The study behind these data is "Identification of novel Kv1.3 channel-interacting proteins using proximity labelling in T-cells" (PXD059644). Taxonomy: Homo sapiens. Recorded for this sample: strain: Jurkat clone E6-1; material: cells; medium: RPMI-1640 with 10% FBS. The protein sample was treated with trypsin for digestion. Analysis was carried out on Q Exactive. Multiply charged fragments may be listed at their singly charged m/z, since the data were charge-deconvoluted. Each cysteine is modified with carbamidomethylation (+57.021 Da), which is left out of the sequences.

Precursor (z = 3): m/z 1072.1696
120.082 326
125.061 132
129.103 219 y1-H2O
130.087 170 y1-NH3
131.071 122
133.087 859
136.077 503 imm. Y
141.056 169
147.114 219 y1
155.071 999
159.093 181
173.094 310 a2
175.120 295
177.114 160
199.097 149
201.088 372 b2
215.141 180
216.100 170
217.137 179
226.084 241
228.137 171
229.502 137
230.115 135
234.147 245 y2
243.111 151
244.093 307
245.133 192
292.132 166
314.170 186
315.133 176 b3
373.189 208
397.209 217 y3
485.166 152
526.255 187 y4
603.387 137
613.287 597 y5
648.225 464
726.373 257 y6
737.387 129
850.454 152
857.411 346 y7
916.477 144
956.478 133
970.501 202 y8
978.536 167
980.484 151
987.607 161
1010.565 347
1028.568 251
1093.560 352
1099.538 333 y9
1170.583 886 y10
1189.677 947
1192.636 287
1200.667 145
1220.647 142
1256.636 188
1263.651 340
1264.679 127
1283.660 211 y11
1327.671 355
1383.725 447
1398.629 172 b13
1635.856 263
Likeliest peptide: AENETGNMAIHMVYQNQIAELMLSEYSK [99%]
Theoretical neutral mass: 3213.4781 Da
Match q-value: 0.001
Source protein: Rho GTPase-activating protein 15 (ARHGAP15, Q53QZ3)
Position in protein: 441-468
Taxon: Homo sapiens
Stretches of unproven order: A1-E2, E4-V13, Y14-Q17